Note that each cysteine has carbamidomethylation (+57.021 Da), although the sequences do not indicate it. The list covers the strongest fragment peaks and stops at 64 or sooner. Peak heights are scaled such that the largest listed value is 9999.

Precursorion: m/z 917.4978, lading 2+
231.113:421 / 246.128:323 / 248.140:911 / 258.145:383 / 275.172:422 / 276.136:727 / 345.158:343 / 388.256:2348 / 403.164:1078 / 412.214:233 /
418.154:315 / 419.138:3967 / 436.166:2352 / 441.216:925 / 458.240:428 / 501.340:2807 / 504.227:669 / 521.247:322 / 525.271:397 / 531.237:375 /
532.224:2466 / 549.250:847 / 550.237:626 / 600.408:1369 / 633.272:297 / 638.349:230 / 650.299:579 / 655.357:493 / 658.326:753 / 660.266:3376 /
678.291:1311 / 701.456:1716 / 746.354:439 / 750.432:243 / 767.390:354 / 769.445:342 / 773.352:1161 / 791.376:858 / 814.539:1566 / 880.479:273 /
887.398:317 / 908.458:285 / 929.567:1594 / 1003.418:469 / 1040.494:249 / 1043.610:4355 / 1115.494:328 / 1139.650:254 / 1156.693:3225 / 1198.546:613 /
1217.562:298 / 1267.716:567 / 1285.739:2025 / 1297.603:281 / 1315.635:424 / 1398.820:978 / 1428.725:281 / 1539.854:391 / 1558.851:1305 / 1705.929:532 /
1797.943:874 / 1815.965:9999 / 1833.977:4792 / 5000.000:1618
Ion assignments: 1833.977 [precursor] | 1043.610 [y9] | 419.138 [b3-NH3] | 1156.693 [y10] | 501.340 [y4] | 532.224 [b4-NH3] | 436.166 [b3] | 388.256 [y3] | 1285.739 [y11] | 701.456 [y6] | 929.567 [y8] | 814.539 [y7] | 600.408 [y5] | 678.291 [b5] | 1558.851 [y13] | 403.164 [internal CLE] | 1398.820 [y12] | 248.140 [a2] | 791.376 [b6] | 549.250 [b4] | 276.136 [b2] | 650.299 [a5] | 1267.716 [y11-H2O] | 1705.929 [y14] | 1003.418 [b8-NH3] | 1315.635 [b11-H2O] | 275.172 [y2] | 258.145 [y2-NH3] | 531.237 [b4-H2O] | 418.154 [b3-H2O] | 1217.562 [b10-NH3] | 1428.725 [b12-H2O]
Assignment: QFCLELNDLTVLLQK
Conf.: secure, 99%
Mods: only the fixed ones
Theoretical neutral mass: 1832.9706 Da
Bond coverage: 13 of 14
Precursor neutral mass: 1832.981 Da
Order taken from the database: Q14-K15

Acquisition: The sample material stems from Adineta vaga. Experimental condition: material: whole animal soluble protein extract. Protease for the digest: trypsin. Spectrometer: timsTOF Pro.